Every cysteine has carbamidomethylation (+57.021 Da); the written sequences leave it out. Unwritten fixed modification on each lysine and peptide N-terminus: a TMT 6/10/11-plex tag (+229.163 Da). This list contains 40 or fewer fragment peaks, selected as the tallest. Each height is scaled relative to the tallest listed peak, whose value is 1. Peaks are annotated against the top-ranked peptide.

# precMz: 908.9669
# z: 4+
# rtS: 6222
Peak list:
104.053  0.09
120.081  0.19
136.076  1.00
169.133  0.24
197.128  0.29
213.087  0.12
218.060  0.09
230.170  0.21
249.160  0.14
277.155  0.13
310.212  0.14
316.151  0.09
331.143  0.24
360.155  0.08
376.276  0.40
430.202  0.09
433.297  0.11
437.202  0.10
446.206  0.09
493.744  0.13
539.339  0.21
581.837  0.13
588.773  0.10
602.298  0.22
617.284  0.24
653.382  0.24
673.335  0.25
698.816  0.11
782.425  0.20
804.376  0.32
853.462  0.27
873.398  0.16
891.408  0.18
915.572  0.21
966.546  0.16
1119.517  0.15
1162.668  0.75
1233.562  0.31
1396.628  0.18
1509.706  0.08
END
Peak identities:
376.276  y1
539.339  y2
653.382  y3
782.425  y4
853.462  y5
966.546  y6
1162.668  y8
581.837  y8^2
602.298  b4
673.335  b5
804.376  b6
891.408  b7
1119.517  b9
1233.562  b11
1396.628  b12
1509.706  b13
873.398  b7-H2O
169.133  int. VP-CO
197.128  int. VP
218.060  int. CG
249.160  int. YI-CO
277.155  int. YI
310.212  int. LVP
316.151  int. SLD
331.143  int. CGL
104.053  imm M
136.076  imm Y
230.170  cleaved tag
Assignment: GEADAMSLDGGYIYIAGQCGLVPVLAENYK
Confidence: confident
Modified residues: only the fixed ones | Molecular formula: C156[13C]8H256N36[15N]2O50S2 | Intensity explained: 81% | Backbone bonds with an ion: 15 of 29 | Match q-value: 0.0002 | Precursor neutral mass: 3631.838 Da | Order not fixed by the main ion series: G1-D4, L8-D9, Y14-V22, P23-V24

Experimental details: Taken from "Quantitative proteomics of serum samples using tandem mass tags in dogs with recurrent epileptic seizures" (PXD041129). Sample from Canis lupus. Peptides were generated by digestion with trypsin. Recorded on Q Exactive.